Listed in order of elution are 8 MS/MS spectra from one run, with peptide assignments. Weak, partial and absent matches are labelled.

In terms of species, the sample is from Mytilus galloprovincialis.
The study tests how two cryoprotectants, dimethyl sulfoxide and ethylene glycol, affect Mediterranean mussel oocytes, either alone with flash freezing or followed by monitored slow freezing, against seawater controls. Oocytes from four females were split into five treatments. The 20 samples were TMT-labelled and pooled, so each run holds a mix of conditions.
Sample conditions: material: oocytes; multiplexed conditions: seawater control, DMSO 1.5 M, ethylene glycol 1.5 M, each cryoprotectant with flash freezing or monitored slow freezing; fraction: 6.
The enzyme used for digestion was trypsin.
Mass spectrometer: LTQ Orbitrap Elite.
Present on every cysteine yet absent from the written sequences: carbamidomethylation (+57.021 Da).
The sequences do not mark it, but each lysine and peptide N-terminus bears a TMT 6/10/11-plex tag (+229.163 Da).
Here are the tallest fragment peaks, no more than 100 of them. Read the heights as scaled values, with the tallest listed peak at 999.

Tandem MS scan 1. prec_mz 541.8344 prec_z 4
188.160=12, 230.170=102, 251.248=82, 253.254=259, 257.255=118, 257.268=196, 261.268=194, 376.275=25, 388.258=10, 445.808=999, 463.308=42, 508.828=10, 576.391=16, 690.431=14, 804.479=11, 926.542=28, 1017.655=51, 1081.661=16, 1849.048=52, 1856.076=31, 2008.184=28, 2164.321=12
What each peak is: {"y1 +K": 376.275, "y2 +S": 463.308, "y3 +L": 576.391, "y4 +N": 690.431, "y5 +N": 804.479, "p": 2164.321, "intact tag": 230.170}
Top candidate: KSEAEKNNLSK [90%]

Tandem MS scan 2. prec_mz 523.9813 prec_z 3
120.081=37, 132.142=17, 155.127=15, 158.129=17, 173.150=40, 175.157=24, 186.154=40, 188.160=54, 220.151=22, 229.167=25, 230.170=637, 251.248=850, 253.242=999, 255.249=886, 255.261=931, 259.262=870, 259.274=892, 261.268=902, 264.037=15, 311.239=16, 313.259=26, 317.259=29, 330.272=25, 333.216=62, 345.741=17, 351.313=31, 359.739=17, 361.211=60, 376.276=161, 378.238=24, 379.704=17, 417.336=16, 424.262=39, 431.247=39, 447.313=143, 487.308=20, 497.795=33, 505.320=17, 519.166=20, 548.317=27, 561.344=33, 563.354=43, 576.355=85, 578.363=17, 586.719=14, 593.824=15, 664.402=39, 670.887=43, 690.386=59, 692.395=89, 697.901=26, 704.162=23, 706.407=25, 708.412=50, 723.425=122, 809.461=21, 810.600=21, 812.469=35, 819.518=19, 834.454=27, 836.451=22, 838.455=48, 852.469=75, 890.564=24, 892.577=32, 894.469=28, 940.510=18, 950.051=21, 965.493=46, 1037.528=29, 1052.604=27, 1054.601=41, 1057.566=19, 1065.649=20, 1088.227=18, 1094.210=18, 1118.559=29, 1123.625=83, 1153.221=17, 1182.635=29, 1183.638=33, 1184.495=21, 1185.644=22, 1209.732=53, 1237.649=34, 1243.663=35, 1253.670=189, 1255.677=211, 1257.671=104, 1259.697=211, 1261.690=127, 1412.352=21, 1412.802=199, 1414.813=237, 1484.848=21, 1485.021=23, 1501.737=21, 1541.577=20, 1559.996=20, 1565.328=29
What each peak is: {"y1 +K": 376.276, "y2 +A": 447.313, "y3 +E": 576.355, "y4 +F": 723.425, "y5 +E": 852.469, "y6 +K": 1209.732, "b1 +M": 361.211, "b2 2+ +K": 359.739, "b3 2+ +E": 424.262, "b4 2+ +F": 497.795, "b5 +E": 1123.625, "y5-H2O": 834.454, "a1": 333.216, "a3": 819.518, "F immonium": 120.081, "intact tag": 230.170}
Top candidate: MKEFEAK [90%]

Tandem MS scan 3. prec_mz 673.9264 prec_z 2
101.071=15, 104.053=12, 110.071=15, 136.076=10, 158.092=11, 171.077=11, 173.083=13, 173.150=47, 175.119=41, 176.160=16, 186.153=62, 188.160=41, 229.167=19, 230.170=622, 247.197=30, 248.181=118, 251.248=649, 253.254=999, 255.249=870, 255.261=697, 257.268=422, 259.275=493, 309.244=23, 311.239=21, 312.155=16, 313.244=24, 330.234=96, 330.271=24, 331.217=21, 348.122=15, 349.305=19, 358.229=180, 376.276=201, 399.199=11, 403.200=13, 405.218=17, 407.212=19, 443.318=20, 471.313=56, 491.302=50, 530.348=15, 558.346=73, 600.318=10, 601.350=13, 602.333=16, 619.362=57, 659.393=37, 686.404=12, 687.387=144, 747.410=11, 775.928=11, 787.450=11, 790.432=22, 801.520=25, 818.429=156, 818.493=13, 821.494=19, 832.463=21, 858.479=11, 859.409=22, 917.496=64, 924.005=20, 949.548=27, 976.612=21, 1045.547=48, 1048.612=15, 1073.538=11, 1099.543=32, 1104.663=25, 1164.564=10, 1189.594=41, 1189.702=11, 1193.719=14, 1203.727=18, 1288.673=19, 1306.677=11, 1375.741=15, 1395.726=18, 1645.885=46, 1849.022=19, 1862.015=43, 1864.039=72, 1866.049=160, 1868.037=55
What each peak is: {"y1 +K": 376.276, "b1 +T": 331.217, "b4 +GGI": 558.346, "b5 +Q": 686.404, "b6 +T": 787.450, "a4": 530.348, "Q immonium": 101.071, "intact tag": 230.170}
Top candidate: TGGIQTALK [60%]; else another sequence or form [40%]

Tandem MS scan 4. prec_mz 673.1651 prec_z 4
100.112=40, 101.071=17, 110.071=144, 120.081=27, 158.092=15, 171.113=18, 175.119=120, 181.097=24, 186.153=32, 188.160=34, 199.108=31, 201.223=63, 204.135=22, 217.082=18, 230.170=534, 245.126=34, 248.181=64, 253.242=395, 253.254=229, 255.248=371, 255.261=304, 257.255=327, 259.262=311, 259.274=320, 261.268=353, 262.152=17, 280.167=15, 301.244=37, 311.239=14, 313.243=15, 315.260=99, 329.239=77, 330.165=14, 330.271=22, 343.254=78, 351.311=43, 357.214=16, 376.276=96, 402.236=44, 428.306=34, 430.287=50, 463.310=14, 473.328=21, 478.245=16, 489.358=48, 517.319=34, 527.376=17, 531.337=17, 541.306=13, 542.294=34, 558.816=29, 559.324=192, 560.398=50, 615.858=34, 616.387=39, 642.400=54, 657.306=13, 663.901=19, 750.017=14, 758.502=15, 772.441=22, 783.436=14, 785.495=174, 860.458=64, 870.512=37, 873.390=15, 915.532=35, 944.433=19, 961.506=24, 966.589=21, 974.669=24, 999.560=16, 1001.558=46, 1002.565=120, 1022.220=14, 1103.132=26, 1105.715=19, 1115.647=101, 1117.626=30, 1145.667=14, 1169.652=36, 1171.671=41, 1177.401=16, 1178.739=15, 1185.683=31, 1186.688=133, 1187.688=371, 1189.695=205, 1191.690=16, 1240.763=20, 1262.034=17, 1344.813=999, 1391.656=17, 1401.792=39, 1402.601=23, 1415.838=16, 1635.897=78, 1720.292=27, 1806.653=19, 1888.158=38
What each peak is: nothing assigned
Top candidate: unidentified

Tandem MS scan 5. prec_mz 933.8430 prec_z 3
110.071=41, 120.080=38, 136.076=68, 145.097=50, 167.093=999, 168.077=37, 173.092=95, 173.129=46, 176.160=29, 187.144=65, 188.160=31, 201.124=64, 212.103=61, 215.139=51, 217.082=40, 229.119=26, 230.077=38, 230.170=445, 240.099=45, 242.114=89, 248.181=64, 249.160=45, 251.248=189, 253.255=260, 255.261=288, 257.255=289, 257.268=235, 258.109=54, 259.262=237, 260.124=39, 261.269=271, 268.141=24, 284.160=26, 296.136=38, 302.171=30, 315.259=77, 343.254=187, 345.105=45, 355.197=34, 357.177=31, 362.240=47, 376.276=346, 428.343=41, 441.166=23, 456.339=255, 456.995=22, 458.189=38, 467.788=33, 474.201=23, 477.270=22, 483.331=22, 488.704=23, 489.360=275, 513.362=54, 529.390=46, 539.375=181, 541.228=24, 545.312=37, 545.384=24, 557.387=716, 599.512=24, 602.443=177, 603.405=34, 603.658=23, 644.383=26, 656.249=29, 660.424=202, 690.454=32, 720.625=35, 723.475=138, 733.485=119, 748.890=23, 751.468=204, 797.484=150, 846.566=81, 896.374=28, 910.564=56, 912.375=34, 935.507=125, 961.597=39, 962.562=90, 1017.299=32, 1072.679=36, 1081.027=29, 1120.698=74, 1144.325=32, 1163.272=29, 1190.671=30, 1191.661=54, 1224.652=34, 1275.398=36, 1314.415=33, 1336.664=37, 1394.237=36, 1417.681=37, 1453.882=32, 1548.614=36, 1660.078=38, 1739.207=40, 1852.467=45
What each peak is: nothing assigned
Top candidate: unidentified

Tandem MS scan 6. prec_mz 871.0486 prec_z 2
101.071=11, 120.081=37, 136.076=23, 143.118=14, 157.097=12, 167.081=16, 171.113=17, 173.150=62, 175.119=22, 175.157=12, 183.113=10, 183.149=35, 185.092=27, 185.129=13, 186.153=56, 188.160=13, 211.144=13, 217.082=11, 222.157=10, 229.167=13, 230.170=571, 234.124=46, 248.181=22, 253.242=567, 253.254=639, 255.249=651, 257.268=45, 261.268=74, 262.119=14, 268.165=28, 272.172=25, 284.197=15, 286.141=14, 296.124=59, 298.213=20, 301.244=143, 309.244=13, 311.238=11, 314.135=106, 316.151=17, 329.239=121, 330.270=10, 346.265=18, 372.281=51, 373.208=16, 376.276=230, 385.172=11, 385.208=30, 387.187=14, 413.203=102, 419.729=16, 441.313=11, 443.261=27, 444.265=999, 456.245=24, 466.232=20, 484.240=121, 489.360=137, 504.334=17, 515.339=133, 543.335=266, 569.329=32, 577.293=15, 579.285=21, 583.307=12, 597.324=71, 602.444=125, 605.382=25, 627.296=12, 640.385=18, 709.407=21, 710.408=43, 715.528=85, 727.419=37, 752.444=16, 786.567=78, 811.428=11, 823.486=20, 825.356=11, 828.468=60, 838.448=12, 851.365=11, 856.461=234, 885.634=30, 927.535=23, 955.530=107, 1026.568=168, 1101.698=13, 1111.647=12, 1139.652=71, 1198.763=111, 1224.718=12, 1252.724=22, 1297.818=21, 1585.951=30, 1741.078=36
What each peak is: nothing assigned
Top candidate: no reliable match

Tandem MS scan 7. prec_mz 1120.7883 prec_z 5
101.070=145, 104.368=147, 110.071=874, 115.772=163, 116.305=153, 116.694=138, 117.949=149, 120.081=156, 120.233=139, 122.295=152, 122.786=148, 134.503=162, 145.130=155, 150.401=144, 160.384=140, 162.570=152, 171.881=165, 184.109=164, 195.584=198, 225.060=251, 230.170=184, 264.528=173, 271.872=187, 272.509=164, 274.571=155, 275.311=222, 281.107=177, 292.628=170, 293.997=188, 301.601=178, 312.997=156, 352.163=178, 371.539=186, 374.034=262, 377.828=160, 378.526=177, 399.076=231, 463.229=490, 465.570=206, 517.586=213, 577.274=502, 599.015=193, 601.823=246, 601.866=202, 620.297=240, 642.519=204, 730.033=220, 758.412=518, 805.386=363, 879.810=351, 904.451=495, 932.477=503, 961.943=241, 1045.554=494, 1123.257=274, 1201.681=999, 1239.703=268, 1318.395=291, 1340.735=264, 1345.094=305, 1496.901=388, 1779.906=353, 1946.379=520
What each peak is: nothing assigned
Top candidate: no confident match

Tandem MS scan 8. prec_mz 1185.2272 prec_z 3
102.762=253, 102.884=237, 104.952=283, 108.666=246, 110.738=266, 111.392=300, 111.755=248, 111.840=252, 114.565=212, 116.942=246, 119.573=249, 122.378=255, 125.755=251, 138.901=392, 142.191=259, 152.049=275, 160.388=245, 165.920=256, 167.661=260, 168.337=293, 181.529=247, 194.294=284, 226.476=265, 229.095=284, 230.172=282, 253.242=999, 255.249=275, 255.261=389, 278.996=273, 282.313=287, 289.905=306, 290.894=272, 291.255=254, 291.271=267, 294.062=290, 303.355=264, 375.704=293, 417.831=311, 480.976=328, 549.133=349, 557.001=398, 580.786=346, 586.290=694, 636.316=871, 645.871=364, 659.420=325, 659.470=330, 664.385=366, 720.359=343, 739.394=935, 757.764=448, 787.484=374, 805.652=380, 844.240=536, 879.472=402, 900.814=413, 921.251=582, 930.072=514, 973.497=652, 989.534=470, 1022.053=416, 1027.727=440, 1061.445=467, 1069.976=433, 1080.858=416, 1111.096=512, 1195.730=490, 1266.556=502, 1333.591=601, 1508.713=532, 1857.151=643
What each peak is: nothing assigned
Top candidate: no reliable match